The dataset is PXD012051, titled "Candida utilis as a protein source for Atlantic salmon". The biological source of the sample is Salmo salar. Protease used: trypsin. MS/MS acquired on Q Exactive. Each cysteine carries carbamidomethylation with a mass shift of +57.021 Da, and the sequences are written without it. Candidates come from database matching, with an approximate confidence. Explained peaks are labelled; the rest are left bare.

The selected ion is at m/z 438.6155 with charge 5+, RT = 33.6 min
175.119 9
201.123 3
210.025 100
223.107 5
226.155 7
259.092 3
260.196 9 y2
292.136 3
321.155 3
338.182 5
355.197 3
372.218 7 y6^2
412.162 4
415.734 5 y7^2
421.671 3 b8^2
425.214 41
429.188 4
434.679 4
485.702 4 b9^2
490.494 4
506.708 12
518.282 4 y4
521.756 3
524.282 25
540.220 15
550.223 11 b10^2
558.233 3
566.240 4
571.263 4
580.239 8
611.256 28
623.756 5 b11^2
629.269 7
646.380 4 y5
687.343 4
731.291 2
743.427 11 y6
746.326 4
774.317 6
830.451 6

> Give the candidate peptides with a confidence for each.
SGSHDSRDQEFISPKEEIK (0.99)
Probable second peptide in the scan: EYHQAYVSYR (3+), giving 175.12 is y1, 338.18 is y2, 425.21 is y3, 524.28 is y4, 558.23 is b4, 629.27 is b5, 687.34 is y5